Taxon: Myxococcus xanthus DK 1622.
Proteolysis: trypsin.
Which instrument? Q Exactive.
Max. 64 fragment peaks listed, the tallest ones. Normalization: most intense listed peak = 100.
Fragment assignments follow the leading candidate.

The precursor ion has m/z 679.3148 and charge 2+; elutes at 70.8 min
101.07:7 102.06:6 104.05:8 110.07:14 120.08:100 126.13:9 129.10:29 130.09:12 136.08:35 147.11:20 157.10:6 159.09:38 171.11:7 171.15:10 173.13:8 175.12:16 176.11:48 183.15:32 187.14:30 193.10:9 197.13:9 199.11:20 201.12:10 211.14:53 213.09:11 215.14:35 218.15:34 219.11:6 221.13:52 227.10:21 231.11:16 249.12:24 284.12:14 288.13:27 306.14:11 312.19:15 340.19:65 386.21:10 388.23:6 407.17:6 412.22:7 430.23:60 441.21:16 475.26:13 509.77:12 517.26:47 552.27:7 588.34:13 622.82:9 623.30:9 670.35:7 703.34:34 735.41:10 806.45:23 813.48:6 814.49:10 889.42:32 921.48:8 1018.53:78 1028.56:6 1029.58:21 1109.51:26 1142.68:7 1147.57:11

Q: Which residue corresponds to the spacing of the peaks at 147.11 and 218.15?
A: Taking the difference yields 71.04, in agreement with alanine (A), residue mass 71.04.

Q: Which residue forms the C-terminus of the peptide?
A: K, that is, lysine.

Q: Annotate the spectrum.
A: imm(F) (120.08), y1-H2O+ (129.10), y1-NH3+ (130.09), imm(Y) (136.08), y1+ (147.11), imm(W) (159.09), y2-NH3+ (201.12), int PD (213.09), y2+ (218.15), a2+ (221.13), b2-H2O+ (231.11), b2+ (249.12), int PDA (284.12), b3-H2O+ (288.13), b3+ (306.14), int GYW (407.17), y4-H2O+ (412.22), y4+ (430.23), y5+ (517.26), y6+ (703.34), y7+ (889.42), y9+ (1109.51)

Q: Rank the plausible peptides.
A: FTGYWWSPDAK
How sure: 99%
Other contenders: n/a

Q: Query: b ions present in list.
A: b2 and b3.